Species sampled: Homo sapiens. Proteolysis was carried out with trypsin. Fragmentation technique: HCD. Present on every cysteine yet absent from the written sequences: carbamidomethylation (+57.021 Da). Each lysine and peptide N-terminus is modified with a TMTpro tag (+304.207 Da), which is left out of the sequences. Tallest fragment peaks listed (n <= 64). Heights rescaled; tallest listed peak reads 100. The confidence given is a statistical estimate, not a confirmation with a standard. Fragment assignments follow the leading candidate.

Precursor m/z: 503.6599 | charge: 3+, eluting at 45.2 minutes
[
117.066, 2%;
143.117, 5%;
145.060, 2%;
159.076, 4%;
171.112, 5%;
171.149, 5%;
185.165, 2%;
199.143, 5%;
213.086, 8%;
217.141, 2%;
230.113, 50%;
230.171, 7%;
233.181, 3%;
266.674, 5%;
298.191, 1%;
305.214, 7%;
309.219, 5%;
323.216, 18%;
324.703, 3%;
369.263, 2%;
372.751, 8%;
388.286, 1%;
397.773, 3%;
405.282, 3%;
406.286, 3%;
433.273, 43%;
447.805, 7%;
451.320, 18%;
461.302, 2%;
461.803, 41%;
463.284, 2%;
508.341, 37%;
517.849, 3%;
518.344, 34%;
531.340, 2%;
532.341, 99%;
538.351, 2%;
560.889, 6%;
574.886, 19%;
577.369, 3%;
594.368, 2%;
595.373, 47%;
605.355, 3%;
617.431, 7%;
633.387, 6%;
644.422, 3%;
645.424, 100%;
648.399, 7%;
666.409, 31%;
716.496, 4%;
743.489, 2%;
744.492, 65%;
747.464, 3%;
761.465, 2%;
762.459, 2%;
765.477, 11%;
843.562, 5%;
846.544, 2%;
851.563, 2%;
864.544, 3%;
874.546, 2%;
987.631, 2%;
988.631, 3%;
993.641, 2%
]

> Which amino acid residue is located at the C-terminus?
Lysine, symbol K.

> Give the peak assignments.
b3	645.424
b2	532.341
b4	744.492
y3	595.373
b1	433.273
y2	508.341
y4	666.409
y1	451.320
y5	765.477
y4-H2O	648.399
a3	617.431
whole tag	305.214
int VA-CO	143.117
b5	843.562
int VV	199.143
int VV-CO	171.149
int VA	171.112
int AS	159.076
a4	716.496
y5-H2O	747.464
y6	864.544
y4-H2O 2+	324.703
y6-H2O	846.544
int SG-CO	117.066
int SG	145.060
y3 2+	298.191

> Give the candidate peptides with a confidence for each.
QVIVVASGK
Match confidence: 99%
Runners-up: none close

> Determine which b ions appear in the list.
b1, b2, b3, b4 and b5.